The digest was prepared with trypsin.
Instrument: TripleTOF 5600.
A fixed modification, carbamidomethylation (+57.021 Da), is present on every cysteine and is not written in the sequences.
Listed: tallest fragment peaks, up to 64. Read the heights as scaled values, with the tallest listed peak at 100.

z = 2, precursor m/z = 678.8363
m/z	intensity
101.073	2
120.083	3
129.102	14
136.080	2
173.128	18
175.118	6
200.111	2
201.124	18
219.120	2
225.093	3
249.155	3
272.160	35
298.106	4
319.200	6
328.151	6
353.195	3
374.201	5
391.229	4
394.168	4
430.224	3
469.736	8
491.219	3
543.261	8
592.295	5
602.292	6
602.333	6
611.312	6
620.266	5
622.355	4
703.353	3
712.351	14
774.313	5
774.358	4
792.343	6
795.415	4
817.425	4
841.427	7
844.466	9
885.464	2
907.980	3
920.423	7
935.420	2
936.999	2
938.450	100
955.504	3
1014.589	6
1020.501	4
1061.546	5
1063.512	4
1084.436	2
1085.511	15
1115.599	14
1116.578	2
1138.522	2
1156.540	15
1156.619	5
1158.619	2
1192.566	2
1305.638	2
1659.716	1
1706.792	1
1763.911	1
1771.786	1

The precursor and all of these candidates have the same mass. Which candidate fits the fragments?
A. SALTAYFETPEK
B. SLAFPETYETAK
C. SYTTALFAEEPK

Choice B, SLAFPETYETAK. Match counts for b and y ions: 3 for A, 10 for B and 0 for C.

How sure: confident
Marked peaks: [(120.083, "imm(F)"), (129.102, "y1-H2O"), (173.128, "a2"), (201.124, "b2"), (272.160, "b3"), (319.200, "y3"), (328.151, "int PET"), (430.224, "y4-H2O"), (469.736, "y8 2+"), (543.261, "y9 2+"), (611.312, "y5"), (712.351, "y6"), (920.423, "y8-H2O"), (938.450, "y8"), (1085.511, "y9"), (1138.522, "y10-H2O"), (1156.540, "y10"), (1192.566, "b11-H2O")]